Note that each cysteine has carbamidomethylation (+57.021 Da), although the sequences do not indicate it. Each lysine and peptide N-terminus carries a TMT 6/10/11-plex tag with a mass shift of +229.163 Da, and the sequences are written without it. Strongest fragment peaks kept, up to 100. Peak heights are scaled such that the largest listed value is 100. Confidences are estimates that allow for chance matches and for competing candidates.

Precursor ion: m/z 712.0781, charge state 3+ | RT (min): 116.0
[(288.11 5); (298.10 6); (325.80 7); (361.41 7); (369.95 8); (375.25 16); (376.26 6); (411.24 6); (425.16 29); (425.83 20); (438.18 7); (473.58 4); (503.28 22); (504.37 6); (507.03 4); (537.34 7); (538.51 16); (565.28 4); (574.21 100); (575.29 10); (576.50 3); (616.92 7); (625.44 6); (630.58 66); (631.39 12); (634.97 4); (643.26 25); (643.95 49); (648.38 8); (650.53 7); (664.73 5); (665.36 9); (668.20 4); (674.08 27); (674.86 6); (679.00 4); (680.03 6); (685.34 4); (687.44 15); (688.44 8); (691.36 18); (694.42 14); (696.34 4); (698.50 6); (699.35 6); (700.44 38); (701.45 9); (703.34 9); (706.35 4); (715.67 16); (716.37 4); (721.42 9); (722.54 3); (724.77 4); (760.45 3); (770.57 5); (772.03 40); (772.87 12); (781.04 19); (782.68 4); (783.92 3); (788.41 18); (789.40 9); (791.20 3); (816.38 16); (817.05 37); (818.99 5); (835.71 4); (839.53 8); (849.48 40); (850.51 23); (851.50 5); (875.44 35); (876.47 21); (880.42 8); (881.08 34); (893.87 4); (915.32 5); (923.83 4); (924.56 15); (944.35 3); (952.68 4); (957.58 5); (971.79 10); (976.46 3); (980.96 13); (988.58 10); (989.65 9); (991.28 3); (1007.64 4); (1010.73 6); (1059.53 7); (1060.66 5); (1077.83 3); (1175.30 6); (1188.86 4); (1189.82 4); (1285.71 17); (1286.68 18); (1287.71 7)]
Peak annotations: y3+ = 375.25, y3+ iso1 = 376.26, b6++ = 425.16, y4+ = 503.28, y4+ iso1 = 504.37, b3+ = 537.34, b8++ = 538.51, y5+ = 574.21, y5+ iso1 = 575.29, b10++ = 630.58, y12++ = 643.26, b4+ = 650.53, b11-NH3++ or b11-H2O++ = 665.36, b11++ = 674.08, y6+ = 687.44, y6+ iso1 = 688.44, b5-H2O+ = 703.34, b5+ = 721.42, b5+ iso1 = 722.54, b13-H2O++ = 772.03, b13++ = 781.04, y7+ = 788.41, y7+ iso1 = 789.40, b14++ = 816.38, b6+ = 849.48, b6+ iso1 = 850.51, y8+ = 875.44, y8+ iso1 = 876.47, b15++ = 880.42, b17++ = 980.96, y9+ = 988.58, y10+ = 1059.53, y10+ iso1 = 1060.66, y12+ = 1285.71
Top candidate: AHVLAQPEAISTIAQSLR
ID confidence: confident
Mods: only the fixed ones
Molecular formula: C91[13C]4H161N26[15N]O28
Theoretical neutral mass: 2133.2109 Da
Species: Homo sapiens
Order taken from the database: A1-V3, P7-E8, S16-L17

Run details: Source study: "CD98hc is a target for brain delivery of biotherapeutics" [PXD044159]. The sample was sourced from Homo sapiens. The study engineers an Fc-based transport vehicle binding CD98hc (SLC3A2) to carry antibodies across the blood-brain barrier, and characterises its kinetics and biodistribution in knock-in mice and cynomolgus monkeys. These runs are TMT-multiplexed proteomics of isolated brain vessels (capillaries), likely used to profile membrane transporter targets such as CD98hc at the blood-brain barrier. The runs are two TMT sets, each split into 8 high-pH fractions. Digested with trypsin. Fragment spectra were generated by CID and measured on Orbitrap Fusion. MS2 resolution: low (0.5 m/z tolerance).